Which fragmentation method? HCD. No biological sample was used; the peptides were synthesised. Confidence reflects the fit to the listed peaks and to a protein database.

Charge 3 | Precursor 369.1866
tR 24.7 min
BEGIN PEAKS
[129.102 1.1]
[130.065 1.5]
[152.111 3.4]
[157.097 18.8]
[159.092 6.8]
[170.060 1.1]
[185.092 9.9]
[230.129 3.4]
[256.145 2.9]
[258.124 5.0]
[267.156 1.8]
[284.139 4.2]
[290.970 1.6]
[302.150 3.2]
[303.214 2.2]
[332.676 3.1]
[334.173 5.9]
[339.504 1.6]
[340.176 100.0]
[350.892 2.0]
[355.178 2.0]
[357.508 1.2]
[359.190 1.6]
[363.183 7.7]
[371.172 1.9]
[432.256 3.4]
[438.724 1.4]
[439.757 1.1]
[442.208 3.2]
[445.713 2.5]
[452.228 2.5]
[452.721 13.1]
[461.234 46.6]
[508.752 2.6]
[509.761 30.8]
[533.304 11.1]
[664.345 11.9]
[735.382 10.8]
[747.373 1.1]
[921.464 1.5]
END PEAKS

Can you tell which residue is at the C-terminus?
Lysine, i.e. K.

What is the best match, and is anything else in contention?
SPWAMTERK
Certainty: confident, 99%

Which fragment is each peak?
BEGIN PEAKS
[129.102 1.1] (y1-H2O)
[130.065 1.5] (?)
[152.111 3.4] (y2²⁺)
[157.097 18.8] (a2)
[159.092 6.8] (Imm-W)
[170.060 1.1] (?)
[185.092 9.9] (b2)
[230.129 3.4] (internal-WA-CO)
[256.145 2.9] (internal-PW-CO)
[258.124 5.0] (internal-WA)
[267.156 1.8] (y4²⁺)
[284.139 4.2] (internal-PW)
[290.970 1.6] (?)
[302.150 3.2] (?)
[303.214 2.2] (y2)
[332.676 3.1] (y5²⁺)
[334.173 5.9] (?)
[339.504 1.6] (?)
[340.176 100.0] (y8³⁺)
[350.892 2.0] (?)
[355.178 2.0] (internal-PWA)
[357.508 1.2] (?)
[359.190 1.6] (y6-H2O²⁺)
[363.183 7.7] (precursor-H2O³⁺)
[371.172 1.9] (b3)
[432.256 3.4] (y3)
[438.724 1.4] (?)
[439.757 1.1] (?)
[442.208 3.2] (b4)
[445.713 2.5] (?)
[452.228 2.5] (y7-H2O²⁺)
[452.721 13.1] (y7-NH3²⁺)
[461.234 46.6] (y7²⁺)
[508.752 2.6] (?)
[509.761 30.8] (y8²⁺)
[533.304 11.1] (y4)
[664.345 11.9] (y5)
[735.382 10.8] (y6)
[747.373 1.1] (?)
[921.464 1.5] (y7)
END PEAKS